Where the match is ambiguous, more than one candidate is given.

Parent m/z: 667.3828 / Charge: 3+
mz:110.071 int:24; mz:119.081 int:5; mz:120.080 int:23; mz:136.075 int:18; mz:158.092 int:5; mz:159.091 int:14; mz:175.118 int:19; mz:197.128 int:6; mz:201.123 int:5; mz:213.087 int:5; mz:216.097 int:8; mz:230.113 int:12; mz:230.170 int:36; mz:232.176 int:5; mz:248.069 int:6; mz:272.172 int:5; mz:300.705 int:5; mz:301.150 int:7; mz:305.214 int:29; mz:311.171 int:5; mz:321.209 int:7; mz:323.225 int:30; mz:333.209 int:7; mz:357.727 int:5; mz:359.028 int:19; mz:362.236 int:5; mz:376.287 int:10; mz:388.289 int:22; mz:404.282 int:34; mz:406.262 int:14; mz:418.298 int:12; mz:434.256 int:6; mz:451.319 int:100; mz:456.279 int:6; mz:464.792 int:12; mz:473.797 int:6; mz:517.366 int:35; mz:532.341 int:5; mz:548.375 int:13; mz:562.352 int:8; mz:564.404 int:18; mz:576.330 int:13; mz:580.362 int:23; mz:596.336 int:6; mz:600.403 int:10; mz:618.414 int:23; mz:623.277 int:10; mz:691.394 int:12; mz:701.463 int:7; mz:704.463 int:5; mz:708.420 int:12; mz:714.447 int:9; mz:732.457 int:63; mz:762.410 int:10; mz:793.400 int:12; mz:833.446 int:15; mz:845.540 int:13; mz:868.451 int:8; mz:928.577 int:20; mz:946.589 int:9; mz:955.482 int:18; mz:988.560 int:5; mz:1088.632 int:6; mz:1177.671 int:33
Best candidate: [TMTpro]-VLTNITVSC[Carbamidomethyl]QEK[TMTpro]
Certainty: 0.99
Lower-ranked matches: n/a
Formula: C74[13C]14H152N18[15N]4O27S | Taxon: Mus musculus
Assignments: 201.123: internal TV, 216.097: internal TN, 248.069: internal SC[Carbamidomethyl], 305.214: intact tag, 376.287: a1, 404.282: b1, 451.319: y1, 517.366: b2, 562.352: y2-18, 580.362: y2, 600.403: b3-18, 618.414: b3, 691.394: y3-17, 704.463: a4, 708.420: y3, 714.447: b4-18, 732.457: b4, 845.540: b5, 868.451: y4, 928.577: b6-18, 946.589: b6, 955.482: y5

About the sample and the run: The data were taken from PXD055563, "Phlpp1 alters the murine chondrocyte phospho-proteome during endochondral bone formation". The sample comes from Mus musculus. Recorded for this sample: material: chondrocytes; extract: total protein (unenriched); fraction: 02. Enzyme: trypsin. Instrument = Orbitrap Fusion Lumos.